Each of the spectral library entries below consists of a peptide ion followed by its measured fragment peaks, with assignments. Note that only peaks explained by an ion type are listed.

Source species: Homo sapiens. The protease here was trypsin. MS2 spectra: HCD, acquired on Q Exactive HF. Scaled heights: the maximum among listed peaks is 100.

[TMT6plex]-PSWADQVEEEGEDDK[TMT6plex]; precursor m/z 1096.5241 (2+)
159.092 (3.0) immonium W | 230.170 (100.0) cleaved tag | 244.093 (2.3) int. DQ | 359.249 (1.8) y1-NH3 | 376.275 (50.1) y1 | 386.260 (10.5) a2 | 396.245 (1.9) b2-H2O | 414.254 (25.7) b2 | 491.302 (20.0) y2 | 572.339 (14.4) a3 |
582.324 (2.4) b3-H2O | 600.334 (13.4) b3 | 606.330 (5.6) y3 | 671.371 (5.9) b4 | 735.371 (2.2) y4 | 786.398 (35.1) b5 | 792.393 (11.7) y5 | 886.461 (3.2) a6 | 903.426 (3.3) y6-H2O | 914.456 (13.2) b6 |
921.436 (4.1) y6 | 985.529 (2.1) a7 | 1013.527 (3.6) b7 | 1014.529 (4.1) b7 isotope | 1050.477 (3.1) y7 | 1142.569 (2.7) b8 | 1179.523 (4.5) y8 | 1271.614 (2.8) b9 | 1272.614 (3.0) b9 isotope | 1278.589 (2.6) y9 |
1389.632 (1.8) y10-NH3 | 1390.628 (2.5) y10-NH3 isotope | 1406.653 (2.5) y10
Reliability: secure

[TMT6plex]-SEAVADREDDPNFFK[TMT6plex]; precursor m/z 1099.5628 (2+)
120.081 (3.8) immonium F | 212.103 (10.2) int. PN | 230.170 (80.1) cleaved tag | 289.207 (6.5) a1 | 317.202 (10.7) b1 | 359.171 (7.6) int. PNF | 376.276 (43.8) y1 | 401.178 (9.2) int. DRE | 418.250 (10.6) a2 | 446.245 (31.2) b2 |
489.286 (6.9) a3 | 516.205 (30.9) int. DRED | 517.282 (33.9) b3 | 523.344 (28.8) y2 | 588.355 (8.2) a4 | 601.796 (6.4) b9 2+ | 616.350 (25.9) b4 | 659.309 (23.4) b10 2+ | 670.412 (15.9) y3 | 687.386 (11.7) b5 |
698.854 (6.8) y9 2+ | 767.428 (3.3) y4-NH3 | 784.455 (9.0) y4 | 802.414 (29.1) b6 | 864.476 (3.8) y5-NH3 | 881.508 (100.0) y5 | 941.487 (3.9) b7-NH3 | 958.516 (3.9) b7 | 996.535 (8.3) y6 | 1185.563 (7.6) b9-NH3 |
1202.585 (32.4) b9 | 1299.602 (8.1) b10-H2O | 1300.590 (13.8) b10-NH3 | 1317.612 (80.2) b10
Reliability: secure

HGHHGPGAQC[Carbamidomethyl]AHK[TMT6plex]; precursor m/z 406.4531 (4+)
110.072 (100.0) immonium H | 133.043 (5.0) immonium C(cam) | 155.081 (6.1) int. GP | 167.093 (6.6) a2 | 177.077 (1.5) b2-H2O | 195.088 (22.1) b2 | 209.103 (1.4) int. AH | 212.103 (2.8) int. GPG | 226.118 (3.5) int. PGA | 230.170 (18.2) cleaved tag |
235.106 (4.0) b4 2+ | 257.124 (1.3) int. GAQ | 257.171 (7.2) y2 2+ | 263.617 (3.6) b5 2+ | 283.140 (2.2) int. GPGA | 314.136 (43.5) b3-H2O | 331.648 (2.4) b7-H2O 2+ | 332.146 (11.1) b3 | 340.654 (3.4) b7 2+ | 354.177 (3.1) int. PGAQ |
372.705 (2.0) y4 2+ | 376.173 (4.3) b8 2+ | 376.275 (26.7) y1 | 428.219 (3.0) y5-NH3 2+ | 440.202 (1.7) b9 2+ | 441.210 (1.5) a4 | 469.205 (1.4) b4 | 500.763 (1.2) y7 2+ | 513.334 (18.0) y2 | 526.227 (1.8) b5 |
584.372 (7.1) y3 | 744.402 (6.0) y4
Reliability: secure

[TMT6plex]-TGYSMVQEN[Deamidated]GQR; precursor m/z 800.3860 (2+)
112.087 (3.2) immonium R-NH3 | 136.076 (2.5) immonium Y | 157.108 (2.2) y1-H2O | 158.092 (7.6) y1-NH3 | 175.119 (33.0) y1 | 186.087 (10.0) int. GQ | 230.170 (34.6) cleaved tag | 286.151 (3.8) y2-NH3 | 301.114 (3.7) int. N[Deamidated]GQ | 303.178 (2.0) y2 |
303.223 (7.6) a1 | 331.217 (9.0) b1 | 343.172 (6.6) y3-NH3 | 360.199 (100.0) y3 | 388.239 (11.0) b2 | 457.215 (6.1) y4-H2O | 458.199 (7.3) y4-NH3 | 475.226 (16.7) y4 | 523.307 (10.3) a3 | 551.302 (11.7) b3 |
610.340 (5.1) a4 | 620.324 (3.8) b4-H2O | 638.334 (26.0) b4 | 741.379 (11.5) a5 | 751.364 (4.3) b5-H2O | 769.374 (26.8) b5 | 840.448 (4.9) a6 | 868.443 (13.4) b6 | 996.502 (8.4) b7 | 1049.467 (3.2) y9 |
1097.546 (1.9) a8 | 1125.544 (3.8) b8 | 1240.569 (6.8) b9 | 1269.550 (4.2) y11
Reliability: secure

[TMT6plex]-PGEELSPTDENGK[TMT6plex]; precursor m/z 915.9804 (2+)
230.170 (100.0) cleaved tag | 376.275 (13.1) y1 | 384.245 (6.6) b2 | 433.297 (13.6) y2 | 485.292 (10.9) a3 | 513.287 (28.9) b3 | 547.340 (13.9) y3 | 614.335 (18.5) a4 | 642.329 (40.4) b4 | 658.372 (8.3) y4-H2O |
676.382 (25.5) y4 | 727.419 (14.0) a5 | 755.414 (20.3) b5 | 791.410 (7.2) y5 | 814.451 (11.1) a6 | 824.437 (4.6) b6-H2O | 842.446 (20.3) b6 | 989.511 (31.1) y7 | 1076.541 (14.1) y8 | 1155.573 (16.6) b9 |
1189.628 (7.0) y9 | 1318.668 (4.3) y10
Reliability: secure